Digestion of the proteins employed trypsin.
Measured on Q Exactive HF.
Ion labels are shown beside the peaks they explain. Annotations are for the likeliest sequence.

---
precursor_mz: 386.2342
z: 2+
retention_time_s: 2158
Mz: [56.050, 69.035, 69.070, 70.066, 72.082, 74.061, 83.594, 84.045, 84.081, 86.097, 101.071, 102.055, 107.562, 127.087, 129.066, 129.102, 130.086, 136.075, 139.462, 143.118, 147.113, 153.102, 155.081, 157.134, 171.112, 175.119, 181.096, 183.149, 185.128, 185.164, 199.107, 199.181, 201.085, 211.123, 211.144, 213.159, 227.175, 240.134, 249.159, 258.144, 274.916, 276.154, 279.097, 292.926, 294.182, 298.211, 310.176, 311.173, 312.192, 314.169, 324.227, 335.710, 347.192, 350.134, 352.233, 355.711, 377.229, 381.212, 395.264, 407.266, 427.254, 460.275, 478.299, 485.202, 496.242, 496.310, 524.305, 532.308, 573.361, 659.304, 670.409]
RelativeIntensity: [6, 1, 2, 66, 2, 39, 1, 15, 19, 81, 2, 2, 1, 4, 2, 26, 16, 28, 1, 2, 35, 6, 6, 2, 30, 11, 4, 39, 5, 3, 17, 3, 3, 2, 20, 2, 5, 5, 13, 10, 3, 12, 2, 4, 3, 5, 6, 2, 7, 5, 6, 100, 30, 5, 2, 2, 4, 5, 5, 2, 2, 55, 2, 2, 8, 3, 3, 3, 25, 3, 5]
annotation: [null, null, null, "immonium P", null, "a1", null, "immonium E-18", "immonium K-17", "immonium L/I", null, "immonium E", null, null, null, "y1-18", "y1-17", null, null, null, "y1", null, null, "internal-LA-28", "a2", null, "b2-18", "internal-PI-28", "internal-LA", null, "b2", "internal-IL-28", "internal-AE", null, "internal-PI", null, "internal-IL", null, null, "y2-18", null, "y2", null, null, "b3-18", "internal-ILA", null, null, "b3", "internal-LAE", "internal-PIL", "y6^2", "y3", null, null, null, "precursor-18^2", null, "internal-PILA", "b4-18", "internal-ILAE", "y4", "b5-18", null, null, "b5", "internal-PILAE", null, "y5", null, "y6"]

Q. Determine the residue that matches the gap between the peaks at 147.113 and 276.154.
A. The gap amounts to 129.041; the matching residue is glutamate (E) at residue mass 129.043.

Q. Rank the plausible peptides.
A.
* TPILAEK: 99%